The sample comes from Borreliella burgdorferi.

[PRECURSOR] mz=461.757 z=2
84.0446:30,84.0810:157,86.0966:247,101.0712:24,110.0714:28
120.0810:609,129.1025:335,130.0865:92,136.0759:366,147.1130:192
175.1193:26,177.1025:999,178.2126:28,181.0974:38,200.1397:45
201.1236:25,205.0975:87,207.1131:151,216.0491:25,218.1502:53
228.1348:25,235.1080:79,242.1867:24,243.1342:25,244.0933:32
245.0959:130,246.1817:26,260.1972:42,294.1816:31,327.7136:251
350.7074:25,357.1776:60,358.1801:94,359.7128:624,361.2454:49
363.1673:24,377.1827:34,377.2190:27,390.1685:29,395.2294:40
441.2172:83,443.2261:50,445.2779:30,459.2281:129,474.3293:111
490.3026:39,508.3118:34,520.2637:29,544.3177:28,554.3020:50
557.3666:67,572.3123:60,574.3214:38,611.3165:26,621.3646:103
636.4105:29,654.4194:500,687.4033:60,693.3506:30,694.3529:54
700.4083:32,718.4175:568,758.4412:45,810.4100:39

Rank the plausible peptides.
GFPM[Oxidation]LTLK (99%)

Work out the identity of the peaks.
84.08 is immonium K-NH3, 86.10 is immonium L/I, 120.08 is immonium F, 129.10 is y1-H2O, 130.09 is y1-NH3, 147.11 is y1, 177.10 is a2, 205.10 is b2, 242.19 is y2-H2O, 245.10 is PM[Oxidation] internal, 260.20 is y2, 327.71 is y6-CH4SO²⁺, 350.71 is y6-H2O²⁺, 358.18 is PM[Oxidation]L internal, 359.71 is y6²⁺, 361.25 is y3, 459.23 is PM[Oxidation]LT internal, 474.33 is y4, 557.37 is y5-CH4SO, 572.31 is PM[Oxidation]LTL internal, 621.36 is y5, 654.42 is y6-CH4SO, 700.41 is y6-H2O, 718.42 is y6

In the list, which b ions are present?
b2.